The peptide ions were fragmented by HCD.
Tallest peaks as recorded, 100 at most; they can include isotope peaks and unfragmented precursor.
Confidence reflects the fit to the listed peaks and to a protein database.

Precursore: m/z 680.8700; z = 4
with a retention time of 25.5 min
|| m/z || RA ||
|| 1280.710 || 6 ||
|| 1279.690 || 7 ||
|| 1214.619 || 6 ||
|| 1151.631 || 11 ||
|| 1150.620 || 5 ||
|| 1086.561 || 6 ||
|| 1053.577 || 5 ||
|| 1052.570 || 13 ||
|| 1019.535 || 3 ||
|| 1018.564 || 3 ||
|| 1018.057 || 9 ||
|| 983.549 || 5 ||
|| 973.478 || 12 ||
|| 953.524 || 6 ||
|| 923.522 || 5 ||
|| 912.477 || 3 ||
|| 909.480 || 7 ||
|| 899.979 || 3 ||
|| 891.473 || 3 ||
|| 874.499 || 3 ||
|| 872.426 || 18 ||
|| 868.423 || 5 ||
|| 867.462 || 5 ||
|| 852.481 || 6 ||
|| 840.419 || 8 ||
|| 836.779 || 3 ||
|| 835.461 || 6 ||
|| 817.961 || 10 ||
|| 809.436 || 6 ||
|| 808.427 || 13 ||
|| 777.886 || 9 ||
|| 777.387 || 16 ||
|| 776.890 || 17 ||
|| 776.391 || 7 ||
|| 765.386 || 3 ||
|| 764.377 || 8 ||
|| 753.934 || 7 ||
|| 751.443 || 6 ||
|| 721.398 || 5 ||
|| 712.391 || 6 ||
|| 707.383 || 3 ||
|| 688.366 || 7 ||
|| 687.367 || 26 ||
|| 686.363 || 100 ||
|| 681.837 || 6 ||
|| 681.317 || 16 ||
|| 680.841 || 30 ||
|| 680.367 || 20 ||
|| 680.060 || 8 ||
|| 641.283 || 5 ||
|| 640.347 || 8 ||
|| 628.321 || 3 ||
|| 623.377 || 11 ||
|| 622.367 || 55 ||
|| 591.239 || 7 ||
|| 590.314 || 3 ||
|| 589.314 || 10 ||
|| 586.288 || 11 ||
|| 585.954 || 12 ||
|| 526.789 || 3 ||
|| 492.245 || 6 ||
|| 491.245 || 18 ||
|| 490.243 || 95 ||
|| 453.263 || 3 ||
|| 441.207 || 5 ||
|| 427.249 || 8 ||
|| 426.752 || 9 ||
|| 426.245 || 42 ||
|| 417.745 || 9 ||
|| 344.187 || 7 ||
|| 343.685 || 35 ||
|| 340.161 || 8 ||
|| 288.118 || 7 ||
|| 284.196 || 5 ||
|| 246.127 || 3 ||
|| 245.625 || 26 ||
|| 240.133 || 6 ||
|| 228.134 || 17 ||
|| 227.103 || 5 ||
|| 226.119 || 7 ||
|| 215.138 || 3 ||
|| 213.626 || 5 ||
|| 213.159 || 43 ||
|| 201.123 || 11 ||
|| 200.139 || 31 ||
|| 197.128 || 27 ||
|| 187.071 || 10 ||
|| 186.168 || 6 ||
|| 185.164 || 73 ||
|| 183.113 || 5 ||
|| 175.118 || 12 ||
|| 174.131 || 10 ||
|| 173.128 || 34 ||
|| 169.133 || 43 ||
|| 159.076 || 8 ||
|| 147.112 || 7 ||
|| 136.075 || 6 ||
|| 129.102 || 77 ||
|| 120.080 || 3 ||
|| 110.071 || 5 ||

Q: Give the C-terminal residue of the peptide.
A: It is arginine (R).

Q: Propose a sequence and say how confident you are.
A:
1) VLAKPQNTAEVQKVQLTGEPVPM[Oxidation]AR (90%)

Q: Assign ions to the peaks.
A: 159.076: internal TG | 169.133: internal PV-CO | 175.118: y1 | 185.164: a2 | 186.168: a2 isotope | 187.071: internal GE | 197.128: internal PV | 200.139: internal AK | 213.159: b2 | 213.626: y4-CH4SO 2+ | 215.138: internal LT | 226.119: internal PQ | 227.103: internal EP | 228.134: internal VQ | 245.625: y4 2+ | 246.127: y4 2+ isotope | 284.196: b3 | 288.118: internal TGE | 340.161: internal PQN | 343.685: y6 2+ | 344.187: y6 2+ isotope | 417.745: b8-H2O 2+ | 426.245: y4-CH4SO | 426.752: b8 2+ | 427.249: y4-CH4SO isotope | 441.207: internal PQNT | 453.263: b9-H2O 2+ | 490.243: y4 | 491.245: y4 isotope | 492.245: y4 2nd isotope | 526.789: b10 2+ | 589.314: y5 | 590.314: y5 isotope | 622.367: y6-CH4SO | 640.347: b12 2+ | 641.283: internal PQNTAE | 686.363: y6 | 687.367: y6 isotope | 688.366: y6 2nd isotope | 712.391: y13-H2O 2+ | 721.398: y13 2+ | 751.443: b7 | 753.934: b14 2+ | 808.427: y8-CH4SO | 809.436: y8-CH4SO isotope | 817.961: b15 2+ | 835.461: b8-NH3 | 836.779: y23 3+ | 852.481: b8 | 872.426: y8 | 874.499: b16 2+ | 909.480: y9-CH4SO | 923.522: b9 | 953.524: b18 2+ | 973.478: y9 | 1018.057: b19 2+ | 1018.564: b19 2+ isotope | 1052.570: b10 | 1053.577: b10 isotope | 1086.561: y10 | 1150.620: y11-CH4SO | 1151.631: b11 | 1214.619: y11 | 1279.690: b12